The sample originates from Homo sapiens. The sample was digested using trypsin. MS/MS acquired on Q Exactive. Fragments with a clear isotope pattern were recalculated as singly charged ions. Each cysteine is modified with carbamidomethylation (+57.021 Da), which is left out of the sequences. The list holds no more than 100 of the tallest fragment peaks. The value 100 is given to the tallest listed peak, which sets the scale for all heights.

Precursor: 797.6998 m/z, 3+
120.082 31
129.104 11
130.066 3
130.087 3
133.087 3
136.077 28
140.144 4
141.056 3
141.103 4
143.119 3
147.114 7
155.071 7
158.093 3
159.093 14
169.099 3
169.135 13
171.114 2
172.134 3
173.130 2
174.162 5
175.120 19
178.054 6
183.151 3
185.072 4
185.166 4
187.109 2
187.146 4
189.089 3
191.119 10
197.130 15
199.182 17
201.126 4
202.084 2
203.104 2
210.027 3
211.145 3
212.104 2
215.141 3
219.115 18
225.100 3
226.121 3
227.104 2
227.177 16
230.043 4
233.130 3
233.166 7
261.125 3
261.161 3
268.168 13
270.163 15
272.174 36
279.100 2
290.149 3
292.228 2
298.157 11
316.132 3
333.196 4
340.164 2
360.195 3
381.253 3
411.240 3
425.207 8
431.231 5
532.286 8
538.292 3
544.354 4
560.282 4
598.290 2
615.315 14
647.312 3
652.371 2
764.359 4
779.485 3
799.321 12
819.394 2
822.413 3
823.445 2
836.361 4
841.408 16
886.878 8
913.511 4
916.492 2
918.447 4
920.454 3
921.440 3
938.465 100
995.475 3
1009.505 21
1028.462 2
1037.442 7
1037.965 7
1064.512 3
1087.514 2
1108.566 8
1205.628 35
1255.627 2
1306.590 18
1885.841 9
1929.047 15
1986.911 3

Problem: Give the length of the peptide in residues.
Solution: Number of residues: 21.

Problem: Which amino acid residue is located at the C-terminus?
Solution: Arginine, i.e. R.

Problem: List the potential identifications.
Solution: FAVSTLTSYDWSDRDDATQGR 0.99

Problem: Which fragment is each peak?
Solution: 175.12 y1, 360.20 y3, 532.29 y5, 647.31 y6, 918.45 y8, 1306.59 y11, 836.36 y14 2+, 886.88 y15 2+, 1885.84 y16, 1986.91 y17, 219.12 b2, 158.09 y1-NH3, 1028.46 y18-H2O 2+, 191.12 a2, 120.08 immonium F, 136.08 immonium Y, 159.09 immonium W

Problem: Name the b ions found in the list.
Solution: b2.

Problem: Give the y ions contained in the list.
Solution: y1, y3, y5, y6, y8, y11, y14, y15, y16 and y17.

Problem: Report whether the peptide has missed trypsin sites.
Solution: 1, on the C-terminal side of R14.

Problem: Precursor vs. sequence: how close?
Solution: Theoretical m/z = 797.6998, thus error = 0.0 ppm.